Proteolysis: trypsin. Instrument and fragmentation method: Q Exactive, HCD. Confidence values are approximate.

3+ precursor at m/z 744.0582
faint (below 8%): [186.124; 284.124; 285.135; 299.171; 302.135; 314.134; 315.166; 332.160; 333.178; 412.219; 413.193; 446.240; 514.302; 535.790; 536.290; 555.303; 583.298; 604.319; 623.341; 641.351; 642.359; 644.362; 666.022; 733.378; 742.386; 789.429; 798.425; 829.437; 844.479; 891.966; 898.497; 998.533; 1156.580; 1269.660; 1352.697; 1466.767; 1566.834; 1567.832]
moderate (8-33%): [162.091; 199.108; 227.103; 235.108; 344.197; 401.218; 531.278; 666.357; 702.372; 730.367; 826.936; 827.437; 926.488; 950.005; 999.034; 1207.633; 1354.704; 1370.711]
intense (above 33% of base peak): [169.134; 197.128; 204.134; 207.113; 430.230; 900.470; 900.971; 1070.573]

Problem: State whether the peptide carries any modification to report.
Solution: No, none.

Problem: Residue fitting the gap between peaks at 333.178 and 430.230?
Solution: The residue matching the gap of 97.052 is proline (P), residue mass 97.053.

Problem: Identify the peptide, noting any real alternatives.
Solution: SFPVFGIQFHPESILTPEGK
Match probability: 99%

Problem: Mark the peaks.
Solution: [(204.134, "y2"), (333.178, "y3"), (430.230, "y4"), (531.278, "y5"), (644.362, "y6"), (844.479, "y8"), (1070.573, "y10"), (535.790, "y10²⁺"), (1207.633, "y11"), (604.319, "y11²⁺"), (1354.704, "y12"), (798.425, "y14²⁺"), (826.936, "y15²⁺"), (900.470, "y16²⁺"), (950.005, "y17²⁺"), (998.533, "y18²⁺"), (666.022, "y18³⁺"), (235.108, "b2"), (332.160, "b3"), (900.971, "b16²⁺"), (186.124, "y2-H2O"), (315.166, "y3-H2O"), (412.219, "y4-H2O"), (891.966, "b16-H2O²⁺"), (207.113, "a2"), (169.134, "PV-CO internal"), (197.128, "PV internal"), (199.108, "TP internal"), (227.103, "PE internal"), (284.124, "PEG internal"), (285.135, "FH internal"), (299.171, "GIQ internal"), (314.134, "PES internal"), (344.197, "FPV internal"), (401.218, "PVFG internal"), (413.193, "QFH internal"), (446.240, "FGIQ internal"), (514.302, "PVFGI internal"), (641.351, "PESILT internal"), (642.359, "PVFGIQ internal"), (536.290, "y10²⁺ iso1"), (666.357, "y18³⁺ iso1"), (827.437, "y15²⁺ iso1"), (999.034, "y18²⁺ iso1")]